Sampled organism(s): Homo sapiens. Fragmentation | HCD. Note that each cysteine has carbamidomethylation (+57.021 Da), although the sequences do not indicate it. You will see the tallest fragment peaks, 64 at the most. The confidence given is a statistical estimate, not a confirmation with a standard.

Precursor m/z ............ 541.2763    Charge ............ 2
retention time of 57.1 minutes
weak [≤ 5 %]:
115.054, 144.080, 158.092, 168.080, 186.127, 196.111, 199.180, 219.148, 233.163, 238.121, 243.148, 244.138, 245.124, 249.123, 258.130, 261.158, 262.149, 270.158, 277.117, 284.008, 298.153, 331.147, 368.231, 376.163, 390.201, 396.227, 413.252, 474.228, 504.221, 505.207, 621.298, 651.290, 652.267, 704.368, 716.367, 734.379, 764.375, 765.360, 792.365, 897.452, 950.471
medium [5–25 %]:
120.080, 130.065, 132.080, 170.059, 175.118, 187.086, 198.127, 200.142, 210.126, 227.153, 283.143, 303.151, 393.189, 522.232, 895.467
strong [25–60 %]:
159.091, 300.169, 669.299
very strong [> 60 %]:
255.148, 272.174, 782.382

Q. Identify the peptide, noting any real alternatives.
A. WLLFEMSR - 0.99

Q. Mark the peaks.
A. [(175.118, "y1+"), (262.149, "y2+"), (393.189, "y3+"), (522.232, "y4+"), (669.299, "y5+"), (782.382, "y6+"), (895.467, "y7+"), (300.169, "b2+"), (413.252, "b3+"), (158.092, "y1-NH3+"), (244.138, "y2-H2O+"), (245.124, "y2-NH3+"), (376.163, "y3-NH3+"), (504.221, "y4-H2O+"), (505.207, "y4-NH3+"), (651.290, "y5-H2O+"), (652.267, "y5-NH3+"), (764.375, "y6-H2O+"), (765.360, "y6-NH3+"), (272.174, "a2+"), (233.163, "int(LF-CO)"), (249.123, "int(FE-CO)"), (261.158, "int(LF)"), (277.117, "int(FE)"), (390.201, "int(LFE)"), (120.080, "immonium F"), (159.091, "immonium W")]

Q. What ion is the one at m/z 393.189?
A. The ion at m/z 393.189 is y3+, corresponding to the last 3 residues (MSR), charge 1+.

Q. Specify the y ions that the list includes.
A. y1, y2, y3, y4, y5, y6 and y7.

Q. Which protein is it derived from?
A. HLA class II histocompatibility antigen gamma chain (CD74, P04233), residues 188 to 195.